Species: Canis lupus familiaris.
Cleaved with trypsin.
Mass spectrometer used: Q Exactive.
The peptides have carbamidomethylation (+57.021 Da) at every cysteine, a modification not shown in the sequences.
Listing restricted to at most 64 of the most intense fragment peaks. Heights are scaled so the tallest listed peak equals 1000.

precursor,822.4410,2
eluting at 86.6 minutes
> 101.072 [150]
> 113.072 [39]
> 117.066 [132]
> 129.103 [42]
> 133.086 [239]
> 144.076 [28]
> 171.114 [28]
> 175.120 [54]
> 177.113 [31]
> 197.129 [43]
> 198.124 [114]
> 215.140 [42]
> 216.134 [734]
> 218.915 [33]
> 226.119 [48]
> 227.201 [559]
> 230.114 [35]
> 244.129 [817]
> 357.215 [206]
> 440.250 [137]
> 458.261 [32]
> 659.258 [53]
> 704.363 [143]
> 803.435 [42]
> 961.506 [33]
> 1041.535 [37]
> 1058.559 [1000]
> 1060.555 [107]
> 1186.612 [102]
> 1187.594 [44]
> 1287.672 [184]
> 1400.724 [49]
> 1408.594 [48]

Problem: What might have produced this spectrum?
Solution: GSVLTQPASVSGSLGQR
Match confidence: confident, 99%
Runners-up: nothing close

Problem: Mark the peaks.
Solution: 101.07 [imm. Q], 117.07 [a(2)+], 171.11 [internal LG], 175.12 [y(1)+], 197.13 [internal LT-H2O], 215.14 [internal LT], 216.13 [a(3)+], 226.12 [b(3)-H2O+], 230.11 [internal TQ], 244.13 [b(3)+], 357.22 [b(4)+], 440.25 [b(5)-H2O+], 458.26 [b(5)+], 704.36 [y(7)+], 803.44 [y(8)+], 961.51 [y(10)+], 1041.54 [y(11)-NH3+], 1058.56 [y(11)+], 1186.61 [y(12)+], 1287.67 [y(13)+], 1400.72 [y(14)+]

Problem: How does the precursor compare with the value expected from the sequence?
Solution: Expected m/z 822.4392; deviation +2.2 ppm.

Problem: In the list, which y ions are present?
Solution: y1, y7, y8, y10, y11, y12, y13 and y14.